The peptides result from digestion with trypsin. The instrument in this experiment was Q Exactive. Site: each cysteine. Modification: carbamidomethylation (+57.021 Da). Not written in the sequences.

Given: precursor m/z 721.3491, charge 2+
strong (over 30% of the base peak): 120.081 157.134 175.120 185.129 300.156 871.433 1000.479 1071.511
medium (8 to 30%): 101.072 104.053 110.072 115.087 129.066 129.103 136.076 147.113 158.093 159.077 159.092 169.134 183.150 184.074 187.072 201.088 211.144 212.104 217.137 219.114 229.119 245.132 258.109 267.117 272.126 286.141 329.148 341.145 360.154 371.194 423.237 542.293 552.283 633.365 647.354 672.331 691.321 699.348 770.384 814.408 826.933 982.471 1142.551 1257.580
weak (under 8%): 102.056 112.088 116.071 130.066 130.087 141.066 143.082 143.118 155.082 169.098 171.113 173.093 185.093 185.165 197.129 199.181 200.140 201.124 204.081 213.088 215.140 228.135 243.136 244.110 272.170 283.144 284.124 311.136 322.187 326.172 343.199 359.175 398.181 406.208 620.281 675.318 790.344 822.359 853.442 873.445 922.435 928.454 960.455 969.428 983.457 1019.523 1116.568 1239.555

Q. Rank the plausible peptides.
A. AIDAAETAFETFR
Posterior probability: 99%

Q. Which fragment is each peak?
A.
y1: 175.120
y2: 322.187
y3: 423.237
y4: 552.283
y5: 699.348
y6: 770.384
y7: 871.433
y8: 1000.479
y9: 1071.511
y10: 1142.551
y11: 1257.580
b2: 185.129
b3: 300.156
b4: 371.194
y1-17: 158.093
y3-17: 406.208
y8-18: 982.471
y8-17: 983.457
y11-18: 1239.555
y11-18^2+: 620.281
a2: 157.134
a4: 343.199
int. AA-28: 115.087
int. AA: 143.082
int. TA-18: 155.082
int. DA-28: 159.077
int. TA: 173.093
int. DA: 187.072
int. AE: 201.088
int. ID-28: 201.124
int. AF: 219.114
int. ID: 229.119
int. DAA: 258.109
int. AAE: 272.126
imm. E: 102.056
imm. R-17: 112.088
imm. F: 120.081